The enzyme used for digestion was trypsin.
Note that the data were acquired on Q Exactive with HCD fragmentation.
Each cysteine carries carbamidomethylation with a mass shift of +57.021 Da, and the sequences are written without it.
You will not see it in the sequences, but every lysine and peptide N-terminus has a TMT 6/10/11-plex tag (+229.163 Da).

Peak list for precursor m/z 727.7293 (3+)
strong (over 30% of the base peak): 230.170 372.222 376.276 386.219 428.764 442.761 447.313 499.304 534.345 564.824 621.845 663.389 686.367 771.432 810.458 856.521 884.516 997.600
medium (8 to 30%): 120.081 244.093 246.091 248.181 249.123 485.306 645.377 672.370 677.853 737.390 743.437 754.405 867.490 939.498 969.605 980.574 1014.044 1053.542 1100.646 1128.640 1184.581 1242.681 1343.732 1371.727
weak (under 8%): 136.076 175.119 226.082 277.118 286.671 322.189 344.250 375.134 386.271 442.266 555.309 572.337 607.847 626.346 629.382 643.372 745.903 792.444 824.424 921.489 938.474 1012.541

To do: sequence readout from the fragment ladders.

The 3+ precursor ion, m/z 727.7293, has neutral mass 2180.166 Da.

y series (read from the C-terminus; start 19.018, water plus a proton):
y1 376.276: +357.258 = K(+229.16)
y2 447.313: +71.037 = A
y3 534.345: +87.032 = S
y4 663.389: +129.044 = E
y5 810.458: +147.069 = F
y6 939.498: +129.040 = E
y7 1053.542: +114.044 = N
y8 1184.581: +131.039 = M
Interval from the last y ion to the full peptide (MH+): 996.59 = a gap of unknown composition

b ladder from the N-terminus, baseline proton = 1.007:
b1 386.271: +385.264 = R with the terminal +229.16
b? 572.337: +186.066 = a gap that may be W, or A + D, or E + G (this step gives no order)
b? 643.372: +71.035 = A
b? 771.432: +128.060 = Q
b? 884.516: +113.084 = L/I
b? 997.600: +113.084 = L/I
b? 1128.640: +131.040 = M
b? 1242.681: +114.041 = N
b? 1371.727: +129.046 = E

These steps get as far as R<186.066>AQLLMNEFESAK, leaving the gaps open. I and L are not distinguished.

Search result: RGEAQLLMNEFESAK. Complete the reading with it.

GE weighs 186.064, for the gap of 186.066.
Whole peptide: calculated 2180.167 Da, measured 2180.166.

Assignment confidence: very high
Labelled peaks:
376.276  y1
447.313  y2
534.345  y3
663.389  y4
810.458  y5
939.498  y6
1053.542  y7
1184.581  y8
386.271  b1
572.337  b3
286.671  b3(2+)
643.372  b4
322.189  b4(2+)
771.432  b5
386.219  b5(2+)
884.516  b6
442.761  b6(2+)
997.600  b7
499.304  b7(2+)
1128.640  b8
564.824  b8(2+)
1242.681  b9
621.845  b9(2+)
1371.727  b10
686.367  b10(2+)
824.424  b12(2+)
645.377  y4-H2O
792.444  y5-H2O
921.489  y6-H2O
555.309  b3-NH3
626.346  b4-NH3
754.405  b5-NH3
867.490  b6-NH3
980.574  b7-NH3
677.853  b10-NH3(2+)
743.437  a5
856.521  a6
969.605  a7
1100.646  a8
1343.732  a10
226.082  int. NE-H2O
244.093  int. NE
246.091  int. MN
249.123  int. EF-CO
277.118  int. EF
375.134  int. MNE
120.081  imm. F
230.170  tag ion